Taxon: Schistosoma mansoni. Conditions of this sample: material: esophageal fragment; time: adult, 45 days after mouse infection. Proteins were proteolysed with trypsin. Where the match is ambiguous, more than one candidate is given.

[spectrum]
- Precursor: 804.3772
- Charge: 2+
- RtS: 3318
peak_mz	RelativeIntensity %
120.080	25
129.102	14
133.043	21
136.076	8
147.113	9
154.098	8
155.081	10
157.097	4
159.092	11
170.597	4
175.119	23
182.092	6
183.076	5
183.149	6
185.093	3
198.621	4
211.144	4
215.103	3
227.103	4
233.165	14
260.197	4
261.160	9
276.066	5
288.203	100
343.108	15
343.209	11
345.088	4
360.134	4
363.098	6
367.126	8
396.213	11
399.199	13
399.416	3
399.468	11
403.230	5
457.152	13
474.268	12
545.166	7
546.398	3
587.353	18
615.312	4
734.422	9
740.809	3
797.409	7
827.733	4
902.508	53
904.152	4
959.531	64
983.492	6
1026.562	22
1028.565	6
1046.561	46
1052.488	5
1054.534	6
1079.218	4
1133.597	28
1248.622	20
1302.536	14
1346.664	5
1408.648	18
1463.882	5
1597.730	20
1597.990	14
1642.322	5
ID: QAC[Carbamidomethyl]DSSGPAFLADIR [confident, 99%]
Matched intensity: 68%
Bond coverage: 12 of 14
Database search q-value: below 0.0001
Protein: WH2 domain-containing protein (A0A5K4EZQ8)
Protein positions: 21-35
Species: Schistosoma mansoni
Neutral mass: 1606.740 Da
Order taken from the database: Q1-A2, P8-A9
Peak labels: 120.08 immonium F, 133.04 immonium C(cam), 155.08 internal GP, 175.12 y1, 182.09 b2-H2O, 183.08 b2-NH3, 233.17 internal FL-CO, 261.16 internal FL, 276.07 internal C[Carbamidomethyl]D, 288.20 y2, 343.11 b3-NH3, 345.09 internal C[Carbamidomethyl]DS-H2O, 360.13 b3, 363.10 internal C[Carbamidomethyl]DS, 403.23 y3, 457.15 b4-H2O, 474.27 y4, 545.17 b5-NH3, 587.35 y5, 615.31 internal PAFLAD, 734.42 y6, 902.51 y8, 959.53 y9, 1046.56 y10, 1133.60 y11, 1248.62 y12, 1302.54 b13-H2O, 1408.65 y13